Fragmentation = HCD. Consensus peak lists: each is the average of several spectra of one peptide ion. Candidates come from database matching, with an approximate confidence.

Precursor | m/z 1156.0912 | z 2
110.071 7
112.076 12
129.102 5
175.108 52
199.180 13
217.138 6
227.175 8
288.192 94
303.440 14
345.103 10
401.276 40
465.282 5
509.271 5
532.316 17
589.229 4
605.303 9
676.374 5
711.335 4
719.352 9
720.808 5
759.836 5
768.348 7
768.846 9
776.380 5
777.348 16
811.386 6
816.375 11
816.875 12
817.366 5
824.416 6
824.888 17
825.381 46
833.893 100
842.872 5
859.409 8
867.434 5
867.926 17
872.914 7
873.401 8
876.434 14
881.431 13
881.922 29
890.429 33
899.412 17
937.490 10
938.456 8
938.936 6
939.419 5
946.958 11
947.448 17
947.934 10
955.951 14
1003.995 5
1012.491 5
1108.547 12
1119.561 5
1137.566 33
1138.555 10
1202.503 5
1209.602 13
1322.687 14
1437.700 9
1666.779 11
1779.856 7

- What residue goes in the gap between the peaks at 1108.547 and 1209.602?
  A gap of 101.055 fits threonine (T), residue mass 101.048.

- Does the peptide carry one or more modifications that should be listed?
  Yes, as follows: formylation on K20.

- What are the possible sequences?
  1) IITHPNFNGNTLDNDIMLIK(+27.99)	99%

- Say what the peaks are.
  110.07 (Imm-H), 175.11 (y1), 199.18 (a2), 227.18 (b2), 288.19 (y2), 345.10 (internal DND), 401.28 (y3), 465.28 (b4), 532.32 (y4), 605.30 (b11++), 676.37 (b6), 719.35 (b13++), 776.38 (b14++), 824.89 (b15-H2O++), 825.38 (b15-NH3++), 833.89 (b15++), 881.43 (b16-H2O++), 881.92 (b16-NH3++), 890.43 (b16++), 937.49 (b8), 946.96 (b17-H2O++), 947.45 (b17-NH3++), 947.93 (b17-NH3++ isotope), 955.95 (b17++), 1004.00 (b18-NH3++), 1012.49 (b18++), 1108.55 (b10), 1209.60 (b11), 1322.69 (b12), 1437.70 (b13), 1666.78 (b15), 1779.86 (b16)